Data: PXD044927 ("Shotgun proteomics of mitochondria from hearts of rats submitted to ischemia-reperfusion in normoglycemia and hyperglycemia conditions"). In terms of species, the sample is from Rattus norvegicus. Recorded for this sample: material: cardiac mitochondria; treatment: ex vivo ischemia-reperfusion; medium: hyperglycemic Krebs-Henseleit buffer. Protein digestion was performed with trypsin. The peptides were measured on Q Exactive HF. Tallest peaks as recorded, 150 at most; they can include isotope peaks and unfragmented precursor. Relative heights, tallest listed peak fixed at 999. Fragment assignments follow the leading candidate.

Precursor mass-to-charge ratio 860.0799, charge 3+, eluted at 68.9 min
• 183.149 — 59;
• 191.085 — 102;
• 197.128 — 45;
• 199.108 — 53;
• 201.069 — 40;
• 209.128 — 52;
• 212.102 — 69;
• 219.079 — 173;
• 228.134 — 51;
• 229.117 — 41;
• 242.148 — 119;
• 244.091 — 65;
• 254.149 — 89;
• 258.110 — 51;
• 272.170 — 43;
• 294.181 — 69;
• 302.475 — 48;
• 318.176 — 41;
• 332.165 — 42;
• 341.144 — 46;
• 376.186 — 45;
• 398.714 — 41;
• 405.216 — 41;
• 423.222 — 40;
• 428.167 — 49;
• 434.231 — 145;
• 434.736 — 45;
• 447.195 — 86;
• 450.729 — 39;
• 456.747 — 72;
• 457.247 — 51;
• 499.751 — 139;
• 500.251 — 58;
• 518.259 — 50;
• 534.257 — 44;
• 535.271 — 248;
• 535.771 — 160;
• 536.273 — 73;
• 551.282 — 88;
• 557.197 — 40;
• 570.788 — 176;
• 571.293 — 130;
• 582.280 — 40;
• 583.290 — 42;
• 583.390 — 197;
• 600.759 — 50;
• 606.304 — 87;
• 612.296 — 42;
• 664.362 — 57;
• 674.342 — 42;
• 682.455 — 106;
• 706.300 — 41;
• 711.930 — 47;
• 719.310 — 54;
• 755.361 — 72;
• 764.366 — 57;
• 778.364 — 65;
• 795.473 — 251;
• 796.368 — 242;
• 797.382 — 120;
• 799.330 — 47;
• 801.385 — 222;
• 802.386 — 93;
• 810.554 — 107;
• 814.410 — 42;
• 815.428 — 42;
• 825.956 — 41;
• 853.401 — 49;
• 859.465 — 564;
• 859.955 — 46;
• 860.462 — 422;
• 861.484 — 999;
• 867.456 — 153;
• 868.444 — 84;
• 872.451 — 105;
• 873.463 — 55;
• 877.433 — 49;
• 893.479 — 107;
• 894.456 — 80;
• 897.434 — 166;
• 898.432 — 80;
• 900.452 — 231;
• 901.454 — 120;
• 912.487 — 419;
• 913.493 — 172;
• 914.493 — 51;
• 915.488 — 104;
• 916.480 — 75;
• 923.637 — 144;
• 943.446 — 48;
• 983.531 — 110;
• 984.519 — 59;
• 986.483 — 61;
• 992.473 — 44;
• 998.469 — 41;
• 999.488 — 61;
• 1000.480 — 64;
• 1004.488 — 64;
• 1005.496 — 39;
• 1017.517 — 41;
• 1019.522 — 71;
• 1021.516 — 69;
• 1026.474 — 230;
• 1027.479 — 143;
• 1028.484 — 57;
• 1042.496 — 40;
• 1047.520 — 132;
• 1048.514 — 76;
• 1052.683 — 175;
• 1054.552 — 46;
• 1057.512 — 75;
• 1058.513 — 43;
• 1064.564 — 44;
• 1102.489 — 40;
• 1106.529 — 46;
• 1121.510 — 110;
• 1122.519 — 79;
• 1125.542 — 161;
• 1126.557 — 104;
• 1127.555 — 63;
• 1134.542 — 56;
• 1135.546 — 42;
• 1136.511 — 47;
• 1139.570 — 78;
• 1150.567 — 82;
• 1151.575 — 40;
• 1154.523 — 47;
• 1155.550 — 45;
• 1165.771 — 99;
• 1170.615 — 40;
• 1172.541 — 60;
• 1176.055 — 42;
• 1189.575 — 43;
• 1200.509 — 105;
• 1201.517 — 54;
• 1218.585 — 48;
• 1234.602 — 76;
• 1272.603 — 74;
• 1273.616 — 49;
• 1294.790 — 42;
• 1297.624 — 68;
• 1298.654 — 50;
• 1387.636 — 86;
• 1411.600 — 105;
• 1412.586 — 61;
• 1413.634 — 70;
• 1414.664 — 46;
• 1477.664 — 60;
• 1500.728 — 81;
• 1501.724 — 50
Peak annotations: 294.181 y2, 405.216 y3-H2O, 423.222 y3, 450.729 b9(2+), 534.257 y4-NH3, 551.282 y4, 583.290 b6-NH3, 664.362 y5, 801.385 b8, 802.386 b8+i, 872.451 a9, 893.479 y7, 900.452 b9, 901.454 b9+i, 1004.488 y8-NH3, 1005.496 y8-NH3+i, 1019.522 a10, 1021.516 y8, 1047.520 b10, 1134.542 b11, 1135.546 b11+i, 1150.567 y9, 1151.575 y9+i, 1297.624 y10
Possible sequences:
1) RLEGGSSNVFSM(ox)FEQTQIQEFK [very likely]
Molecular formula: C112H172N30O38S
Cleavages seen: 12 of 21
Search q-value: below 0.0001